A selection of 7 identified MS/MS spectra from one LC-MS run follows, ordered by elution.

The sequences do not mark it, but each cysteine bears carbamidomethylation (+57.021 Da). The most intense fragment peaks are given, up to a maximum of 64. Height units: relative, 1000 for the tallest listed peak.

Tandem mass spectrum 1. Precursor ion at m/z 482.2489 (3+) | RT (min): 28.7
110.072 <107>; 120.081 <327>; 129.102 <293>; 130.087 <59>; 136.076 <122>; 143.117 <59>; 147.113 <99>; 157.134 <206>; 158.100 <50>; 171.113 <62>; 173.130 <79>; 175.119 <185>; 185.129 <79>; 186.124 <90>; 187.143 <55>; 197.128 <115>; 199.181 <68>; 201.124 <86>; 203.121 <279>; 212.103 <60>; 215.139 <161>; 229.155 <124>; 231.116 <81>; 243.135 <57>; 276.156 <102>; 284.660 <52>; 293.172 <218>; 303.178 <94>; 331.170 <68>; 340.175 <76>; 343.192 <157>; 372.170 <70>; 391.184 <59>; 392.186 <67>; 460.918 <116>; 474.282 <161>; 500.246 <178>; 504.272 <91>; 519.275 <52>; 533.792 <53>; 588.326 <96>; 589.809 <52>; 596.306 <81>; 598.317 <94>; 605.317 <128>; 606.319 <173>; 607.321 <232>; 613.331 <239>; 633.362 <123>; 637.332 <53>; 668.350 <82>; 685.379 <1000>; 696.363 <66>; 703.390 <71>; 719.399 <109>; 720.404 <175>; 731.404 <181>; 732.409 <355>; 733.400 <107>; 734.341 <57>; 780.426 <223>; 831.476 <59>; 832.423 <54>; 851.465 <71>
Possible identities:
#1 GKENALM(+15.99)PNWLR: 99%
Bonds covered: 7 of 11
Ions assigned: {"y1": 175.119, "b2": 186.124, "y5^2": 343.192, "b7-NH3^2": 372.170, "prec-CH4SO^3": 460.918, "y3": 474.282, "b5": 500.246, "y4": 588.326, "b6-NH3": 596.306, "b6": 613.331, "y5-NH3": 668.350, "y5": 685.379, "b7-CH4SO": 696.363}

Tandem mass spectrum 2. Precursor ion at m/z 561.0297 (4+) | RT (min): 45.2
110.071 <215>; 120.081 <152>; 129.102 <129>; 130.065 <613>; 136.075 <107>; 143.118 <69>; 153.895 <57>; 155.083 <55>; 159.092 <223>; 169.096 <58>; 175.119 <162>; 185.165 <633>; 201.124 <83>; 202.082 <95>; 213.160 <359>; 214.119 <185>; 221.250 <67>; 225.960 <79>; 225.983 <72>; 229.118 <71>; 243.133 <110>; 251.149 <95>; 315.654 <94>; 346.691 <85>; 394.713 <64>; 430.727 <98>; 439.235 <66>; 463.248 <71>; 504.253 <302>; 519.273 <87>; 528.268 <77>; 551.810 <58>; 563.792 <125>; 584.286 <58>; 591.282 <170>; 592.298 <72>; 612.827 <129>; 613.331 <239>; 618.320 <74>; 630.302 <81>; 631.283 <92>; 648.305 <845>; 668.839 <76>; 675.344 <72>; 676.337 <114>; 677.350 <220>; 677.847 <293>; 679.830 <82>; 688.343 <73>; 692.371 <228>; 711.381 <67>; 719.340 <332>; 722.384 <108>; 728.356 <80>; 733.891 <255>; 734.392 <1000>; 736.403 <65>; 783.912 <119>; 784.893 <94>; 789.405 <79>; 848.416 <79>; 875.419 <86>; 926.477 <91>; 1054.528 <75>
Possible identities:
#1 VNSNLESAVHLAWTAGSNNTR: 90%
Bonds covered: 8 of 20
Ions assigned: {"immonium H": 110.071, "immonium W": 159.092, "y1": 175.119, "b2": 214.119, "y6-H2O^2": 315.654, "y4": 504.253, "b5": 528.268, "y5": 591.282, "b12^2": 618.320, "y6-H2O": 630.302, "y6-NH3": 631.283, "y6": 648.305, "y7": 719.340, "y16-H2O^2": 848.416}

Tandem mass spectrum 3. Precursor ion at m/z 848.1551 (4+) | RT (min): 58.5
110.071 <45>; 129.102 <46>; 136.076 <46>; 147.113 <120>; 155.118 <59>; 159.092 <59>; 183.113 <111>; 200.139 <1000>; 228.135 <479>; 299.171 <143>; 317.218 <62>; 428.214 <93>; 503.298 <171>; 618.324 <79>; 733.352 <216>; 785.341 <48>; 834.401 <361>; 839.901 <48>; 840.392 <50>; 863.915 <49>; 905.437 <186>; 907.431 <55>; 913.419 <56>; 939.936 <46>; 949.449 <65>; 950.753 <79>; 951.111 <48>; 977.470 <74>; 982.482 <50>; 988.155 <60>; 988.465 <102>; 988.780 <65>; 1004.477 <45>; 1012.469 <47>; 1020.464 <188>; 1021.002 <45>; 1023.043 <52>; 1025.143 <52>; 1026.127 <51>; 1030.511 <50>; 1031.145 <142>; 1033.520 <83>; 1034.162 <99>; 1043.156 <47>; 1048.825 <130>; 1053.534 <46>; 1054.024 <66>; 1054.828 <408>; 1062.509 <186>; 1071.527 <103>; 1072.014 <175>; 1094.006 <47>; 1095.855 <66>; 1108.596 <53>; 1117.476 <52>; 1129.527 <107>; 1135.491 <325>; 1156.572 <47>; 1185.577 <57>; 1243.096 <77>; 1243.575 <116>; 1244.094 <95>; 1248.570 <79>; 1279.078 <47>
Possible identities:
#1 NLAEILSDREEIAHSM(+15.99)QSTLDDATDDWGIK: 99%
Bonds covered: 14 of 29
Ions assigned: {"immonium H": 110.071, "y1-H2O": 129.102, "y1": 147.113, "immonium W": 159.092, "a2": 200.139, "b2": 228.135, "b3": 299.171, "y3": 317.218, "b4": 428.214, "y4": 503.298, "y5": 618.324, "y6": 733.352, "y7": 834.401, "y8": 905.437, "b17^2": 977.470, "b18-NH3^2": 1012.469, "y9": 1020.464, "y27^3": 1031.145, "y28^3": 1054.828, "b19-H2O^2": 1062.509, "y10-H2O": 1117.476, "y10": 1135.491, "b21^2": 1185.577, "y11": 1248.570}

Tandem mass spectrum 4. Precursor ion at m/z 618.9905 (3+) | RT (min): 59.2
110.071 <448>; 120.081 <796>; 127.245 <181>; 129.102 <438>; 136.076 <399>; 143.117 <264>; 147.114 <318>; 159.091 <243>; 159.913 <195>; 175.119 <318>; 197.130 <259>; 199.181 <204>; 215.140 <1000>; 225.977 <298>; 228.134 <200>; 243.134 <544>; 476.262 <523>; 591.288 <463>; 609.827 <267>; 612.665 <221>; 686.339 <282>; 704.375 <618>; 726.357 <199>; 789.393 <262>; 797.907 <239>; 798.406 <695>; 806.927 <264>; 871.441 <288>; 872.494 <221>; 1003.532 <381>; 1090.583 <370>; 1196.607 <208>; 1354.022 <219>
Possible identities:
#1 LEQLSGHSWLLDGFPR: 99%
Bonds covered: 9 of 15
Ions assigned: {"immonium H": 110.071, "immonium F": 120.081, "immonium W": 159.091, "y1": 175.119, "a2": 215.140, "b2": 243.134, "y4": 476.262, "y5": 591.288, "y12^2": 686.339, "y6": 704.375, "y14-H2O^2": 797.907, "y14-NH3^2": 798.406, "y14^2": 806.927, "y15^2": 871.441, "y8": 1003.532, "y9": 1090.583}

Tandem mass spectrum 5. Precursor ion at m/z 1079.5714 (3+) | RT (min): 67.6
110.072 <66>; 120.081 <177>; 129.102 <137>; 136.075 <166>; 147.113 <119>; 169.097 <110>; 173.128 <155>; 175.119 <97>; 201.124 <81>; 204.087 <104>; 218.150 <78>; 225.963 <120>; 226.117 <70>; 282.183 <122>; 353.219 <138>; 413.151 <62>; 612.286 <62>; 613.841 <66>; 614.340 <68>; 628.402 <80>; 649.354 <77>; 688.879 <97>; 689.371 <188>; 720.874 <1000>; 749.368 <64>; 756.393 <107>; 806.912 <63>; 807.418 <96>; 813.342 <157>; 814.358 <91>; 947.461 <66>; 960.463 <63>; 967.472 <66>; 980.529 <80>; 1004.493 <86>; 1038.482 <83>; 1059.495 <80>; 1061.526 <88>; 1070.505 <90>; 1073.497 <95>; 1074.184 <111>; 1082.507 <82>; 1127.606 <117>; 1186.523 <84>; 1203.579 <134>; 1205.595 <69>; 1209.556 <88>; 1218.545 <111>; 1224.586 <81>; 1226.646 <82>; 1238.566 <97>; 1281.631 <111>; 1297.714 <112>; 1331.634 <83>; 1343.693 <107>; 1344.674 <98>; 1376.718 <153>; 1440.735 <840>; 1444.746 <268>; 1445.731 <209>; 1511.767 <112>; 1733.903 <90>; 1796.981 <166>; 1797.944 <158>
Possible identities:
#1 KLIGDPNLEFVAM(+15.99)PALAPPEVQM(+15.99)DPTLVAK: 90%
Bonds covered: 12 of 29
Ions assigned: {"immonium F": 120.081, "y1-H2O": 129.102, "y1": 147.113, "internal PA": 169.097, "y2-NH3": 201.124, "y2": 218.150, "internal PAL": 282.183, "internal PALA": 353.219, "b11^2": 613.841, "b11^2 isotope": 614.340, "y6": 628.402, "b12^2": 649.354, "y13^2": 720.874, "y14^2": 756.393, "b15^2": 806.912, "b15^2 isotope": 807.418, "b9": 980.529, "b10": 1127.606, "b12": 1297.714, "y12": 1343.693, "b25-H2O^2": 1344.674, "y13": 1440.735, "b13": 1444.746, "y14": 1511.767, "b17": 1796.981}

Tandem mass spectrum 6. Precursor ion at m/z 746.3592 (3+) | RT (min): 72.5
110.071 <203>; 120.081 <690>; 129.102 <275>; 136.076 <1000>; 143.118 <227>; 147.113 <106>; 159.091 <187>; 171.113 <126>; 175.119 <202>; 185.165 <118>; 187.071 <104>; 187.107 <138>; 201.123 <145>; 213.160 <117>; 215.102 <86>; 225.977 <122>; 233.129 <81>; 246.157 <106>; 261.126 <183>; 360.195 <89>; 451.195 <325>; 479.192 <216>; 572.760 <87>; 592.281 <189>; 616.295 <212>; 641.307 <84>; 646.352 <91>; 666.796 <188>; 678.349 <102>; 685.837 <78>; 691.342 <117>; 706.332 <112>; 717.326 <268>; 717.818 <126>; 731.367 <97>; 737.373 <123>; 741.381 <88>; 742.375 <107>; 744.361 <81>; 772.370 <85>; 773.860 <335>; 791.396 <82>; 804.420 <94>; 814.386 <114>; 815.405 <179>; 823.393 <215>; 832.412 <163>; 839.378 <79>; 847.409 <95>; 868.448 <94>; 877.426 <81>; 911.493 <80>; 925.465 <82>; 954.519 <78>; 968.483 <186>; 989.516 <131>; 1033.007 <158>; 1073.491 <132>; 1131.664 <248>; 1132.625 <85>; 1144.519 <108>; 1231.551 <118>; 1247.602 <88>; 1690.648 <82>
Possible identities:
#1 (-17.03)-QFGYIVLTTSAGIM(+15.99)DHEEAR: 99%
Bonds covered: 10 of 19
Ions assigned: {"immonium H": 110.071, "immonium F": 120.081, "immonium Y": 136.076, "internal GI-CO": 143.118, "internal GI": 171.113, "y1": 175.119, "internal IV-CO": 185.165, "internal IV": 213.160, "y2": 246.157, "internal IM(+15.99)": 261.126, "a4": 451.195, "b4": 479.192, "y10^2": 572.760, "b5": 592.281, "y5": 641.307, "y12^2": 666.796, "b6": 691.342, "y13^2": 717.326, "y14^2": 773.860, "y15-CH4SO^2": 791.396, "b7": 804.420, "y15-H2O^2": 814.386, "y15^2": 823.393, "b9-NH3": 989.516, "y10": 1144.519, "y11": 1231.551}

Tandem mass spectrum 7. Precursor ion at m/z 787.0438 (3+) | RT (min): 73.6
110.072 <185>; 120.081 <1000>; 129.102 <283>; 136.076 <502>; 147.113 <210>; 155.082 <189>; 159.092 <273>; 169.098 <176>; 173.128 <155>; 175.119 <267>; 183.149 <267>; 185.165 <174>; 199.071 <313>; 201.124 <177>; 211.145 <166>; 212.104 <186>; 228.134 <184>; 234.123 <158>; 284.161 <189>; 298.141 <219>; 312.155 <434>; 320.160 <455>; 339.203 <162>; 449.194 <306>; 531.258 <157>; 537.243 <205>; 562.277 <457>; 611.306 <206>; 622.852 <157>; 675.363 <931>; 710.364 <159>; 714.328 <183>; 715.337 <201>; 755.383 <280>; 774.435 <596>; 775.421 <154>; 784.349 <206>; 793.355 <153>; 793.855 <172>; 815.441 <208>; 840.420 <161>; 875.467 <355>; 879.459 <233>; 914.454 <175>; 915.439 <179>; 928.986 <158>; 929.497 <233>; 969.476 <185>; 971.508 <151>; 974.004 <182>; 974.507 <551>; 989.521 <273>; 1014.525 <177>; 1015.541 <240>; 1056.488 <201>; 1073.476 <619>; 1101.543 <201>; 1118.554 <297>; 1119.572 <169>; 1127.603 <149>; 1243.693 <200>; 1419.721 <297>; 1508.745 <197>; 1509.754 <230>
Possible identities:
#1 FPVFSMSYNPAENTVLLCNR: 90%
Bonds covered: 8 of 19
Ions assigned: {"immonium F": 120.081, "immonium Y": 136.076, "y1": 175.119, "internal PAE": 298.141, "y3": 449.194, "y4": 562.277, "y5": 675.363, "y6": 774.435, "y8-H2O": 971.508, "y8": 989.521, "b9": 1073.476, "y9-NH3": 1101.543, "y9": 1118.554}

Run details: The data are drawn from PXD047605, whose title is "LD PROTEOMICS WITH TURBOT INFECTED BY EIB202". The sample material stems from Scophthalmus maximus. Sample conditions: material: liver lipid droplets; time: 48 hours post-injection; treatment: PBS injection (control). The sample was digested using trypsin. Acquisition details: instrument Q Exactive HF, fragmentation HCD.